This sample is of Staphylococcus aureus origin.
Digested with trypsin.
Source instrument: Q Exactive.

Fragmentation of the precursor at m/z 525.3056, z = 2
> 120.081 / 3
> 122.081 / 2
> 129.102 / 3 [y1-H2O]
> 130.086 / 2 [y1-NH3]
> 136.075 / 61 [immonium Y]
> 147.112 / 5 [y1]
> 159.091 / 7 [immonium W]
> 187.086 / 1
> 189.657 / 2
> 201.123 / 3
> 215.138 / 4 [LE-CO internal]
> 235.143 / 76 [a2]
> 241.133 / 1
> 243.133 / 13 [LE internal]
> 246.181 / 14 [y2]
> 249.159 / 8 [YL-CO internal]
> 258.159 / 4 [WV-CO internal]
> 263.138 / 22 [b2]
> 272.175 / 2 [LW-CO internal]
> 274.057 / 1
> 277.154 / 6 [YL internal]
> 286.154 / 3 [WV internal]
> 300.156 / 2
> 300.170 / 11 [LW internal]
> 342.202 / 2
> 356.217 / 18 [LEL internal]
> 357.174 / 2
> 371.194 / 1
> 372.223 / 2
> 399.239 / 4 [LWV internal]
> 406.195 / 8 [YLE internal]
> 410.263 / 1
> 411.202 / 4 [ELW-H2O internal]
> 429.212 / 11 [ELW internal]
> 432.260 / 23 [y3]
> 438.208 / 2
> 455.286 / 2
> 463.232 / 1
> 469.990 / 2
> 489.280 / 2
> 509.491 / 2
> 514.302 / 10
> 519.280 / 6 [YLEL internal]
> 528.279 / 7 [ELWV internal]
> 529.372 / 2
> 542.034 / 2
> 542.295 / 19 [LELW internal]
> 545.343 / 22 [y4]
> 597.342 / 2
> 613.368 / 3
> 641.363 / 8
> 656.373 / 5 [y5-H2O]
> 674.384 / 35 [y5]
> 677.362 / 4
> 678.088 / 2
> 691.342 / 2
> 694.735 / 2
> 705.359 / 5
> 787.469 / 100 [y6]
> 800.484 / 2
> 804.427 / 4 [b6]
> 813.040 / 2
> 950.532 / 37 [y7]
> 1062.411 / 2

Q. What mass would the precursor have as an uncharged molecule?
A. 1048.597 Da [(m/z − 1.00728) × 2].

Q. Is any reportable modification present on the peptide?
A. No reportable modification.

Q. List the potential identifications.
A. VYLELWVK
Confidence: very high, 99%

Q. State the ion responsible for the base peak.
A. The annotation at m/z 787.469 is y6, which stands for the last 6 residues (LELWVK), charge 1+.